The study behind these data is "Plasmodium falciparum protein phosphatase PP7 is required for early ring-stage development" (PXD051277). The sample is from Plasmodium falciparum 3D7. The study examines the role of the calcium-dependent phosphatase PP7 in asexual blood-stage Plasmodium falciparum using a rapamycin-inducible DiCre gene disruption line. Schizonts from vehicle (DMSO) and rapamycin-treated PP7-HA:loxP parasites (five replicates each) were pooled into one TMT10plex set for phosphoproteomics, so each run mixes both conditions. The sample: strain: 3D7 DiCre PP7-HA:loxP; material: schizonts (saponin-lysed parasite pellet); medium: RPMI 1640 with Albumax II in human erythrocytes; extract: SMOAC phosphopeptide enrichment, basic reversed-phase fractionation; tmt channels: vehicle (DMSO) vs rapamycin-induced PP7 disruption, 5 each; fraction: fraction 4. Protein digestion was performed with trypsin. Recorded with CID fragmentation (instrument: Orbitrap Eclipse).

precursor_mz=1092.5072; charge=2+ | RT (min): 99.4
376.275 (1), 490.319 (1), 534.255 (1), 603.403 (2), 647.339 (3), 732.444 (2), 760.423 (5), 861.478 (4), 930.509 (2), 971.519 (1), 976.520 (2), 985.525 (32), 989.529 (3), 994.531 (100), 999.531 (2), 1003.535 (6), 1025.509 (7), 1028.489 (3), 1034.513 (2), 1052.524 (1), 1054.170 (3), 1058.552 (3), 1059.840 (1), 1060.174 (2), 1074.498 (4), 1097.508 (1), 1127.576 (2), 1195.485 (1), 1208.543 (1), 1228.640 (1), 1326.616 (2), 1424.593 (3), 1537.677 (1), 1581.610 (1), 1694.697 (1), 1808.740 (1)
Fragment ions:
376.275: y1
490.319: y2
534.255: b3
603.403: y3
647.339: b4
732.444: y4
760.423: b5
861.478: b6
930.509: y6-H3PO4
971.519: b7-H2O
989.529: b7
1028.489: y6
1058.552: b8-H3PO4
1097.508: y7-H3PO4
1195.485: y7
1326.616: y9-H3PO4
1424.593: y9
1537.677: y10
1581.610: b11
1694.697: b12
1808.740: b13
First choice: (tmt)-GSC(cam)LLTQS(ph)S(ph)EELNK(tmt)
Estimated probability: 99%
Modified residues: a TMT 6/10/11-plex tag on the N-terminus, carbamidomethylation on C3, phosphorylation on S8, phosphorylation on S9 and a TMT 6/10/11-plex tag on K14
Chemical formula: C79[13C]8H150N20[15N]2O36P2S
Calculated monoisotopic mass: 2182.9988 Da
Explained intensity: 20%
Backbone bonds with an ion: 10 of 13
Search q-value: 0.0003
Taxon: Plasmodium falciparum
Measured neutral mass: 2183.000 Da
Order not fixed by the main ion series: G1-C3, S9-E10